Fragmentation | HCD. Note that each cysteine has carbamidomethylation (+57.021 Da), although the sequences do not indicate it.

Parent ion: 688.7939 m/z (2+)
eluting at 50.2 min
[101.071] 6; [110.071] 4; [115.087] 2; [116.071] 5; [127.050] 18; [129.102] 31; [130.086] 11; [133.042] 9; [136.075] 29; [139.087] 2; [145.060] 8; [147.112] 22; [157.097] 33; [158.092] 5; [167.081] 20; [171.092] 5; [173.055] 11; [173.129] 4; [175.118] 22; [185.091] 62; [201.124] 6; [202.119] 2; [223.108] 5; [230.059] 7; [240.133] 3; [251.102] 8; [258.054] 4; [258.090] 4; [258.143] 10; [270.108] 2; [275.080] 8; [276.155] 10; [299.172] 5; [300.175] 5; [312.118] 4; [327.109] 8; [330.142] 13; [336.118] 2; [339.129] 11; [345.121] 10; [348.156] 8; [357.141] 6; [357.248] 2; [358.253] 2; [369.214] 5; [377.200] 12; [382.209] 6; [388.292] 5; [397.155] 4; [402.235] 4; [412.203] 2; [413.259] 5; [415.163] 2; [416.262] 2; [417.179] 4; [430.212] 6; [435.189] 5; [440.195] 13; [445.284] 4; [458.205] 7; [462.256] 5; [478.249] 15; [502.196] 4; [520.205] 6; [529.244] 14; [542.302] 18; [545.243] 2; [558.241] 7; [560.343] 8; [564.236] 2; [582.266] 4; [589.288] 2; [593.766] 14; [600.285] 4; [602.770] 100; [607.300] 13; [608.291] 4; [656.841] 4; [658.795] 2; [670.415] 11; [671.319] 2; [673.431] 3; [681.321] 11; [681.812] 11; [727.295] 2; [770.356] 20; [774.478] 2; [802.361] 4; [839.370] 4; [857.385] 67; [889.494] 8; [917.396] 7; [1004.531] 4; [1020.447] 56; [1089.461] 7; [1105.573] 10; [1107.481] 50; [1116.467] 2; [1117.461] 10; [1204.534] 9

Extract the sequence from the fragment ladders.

Precursor record: m/z 688.7939 | charge 2+ | neutral mass 1375.573 Da.

In the y series, reading runs from the C-terminus and begins at water plus a proton (19.018):
y1 147.112: +128.094 = K
y2 276.155: +129.043 = E
y3 377.200: +101.045 = T
y4 478.249: +101.049 = T
y6 770.356: +292.107 = possibly E + Y
y7 857.385: +87.029 = S
y8 1020.447: +163.062 = Y
y9 1107.481: +87.034 = S
y10 1204.534: +97.053 = P
Mass difference, last y ion to MH+: 172.05 = possibly D + G

b series, N-terminal residue first, counted from a proton (1.007):
b2 173.055: +172.048 = possibly D + G
b3 270.108: +97.053 = P
b4 357.141: +87.033 = S
b5 520.205: +163.064 = Y

From these steps alone: [gap 172.048]PSYS[gap 292.107]TTEK.

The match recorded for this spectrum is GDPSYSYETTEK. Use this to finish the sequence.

Gap 172.048 -> GD (172.048)
Gap 292.107 -> YE (292.106)
Peptide mass: 1375.578 Da (calculated).

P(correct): 0.99
Peak assignments:
* 602.77 = y10(2+)
* 857.39 = y7
* 185.09 = internal PS
* 1020.45 = y8
* 1107.48 = y9
* 157.10 = internal PS-CO
* 129.10 = y1-H2O
* 136.08 = imm Y
* 147.11 = y1
* 770.36 = y6
* 167.08 = internal PS-H2O
* 478.25 = y4
* 593.77 = y10-H2O(2+)
* 330.14 = internal PSY-H2O
* 377.20 = y3
* 173.06 = b2
* 339.13 = b4-H2O
* 130.09 = y1-NH3
* 276.16 = y2
* 258.14 = y2-H2O
* 1204.53 = y10
* 348.16 = internal PSY
* 145.06 = a2
* 251.10 = internal SY
* 1089.46 = y9-H2O
* 520.21 = b5
* 357.14 = b4
* 223.11 = internal SY-CO
* 435.19 = internal PSYS
* 502.20 = b5-H2O
* 839.37 = y7-H2O
* 589.29 = y5-H2O
* 727.30 = internal PSYSYE
* 545.24 = y9-H2O(2+)
* 270.11 = b3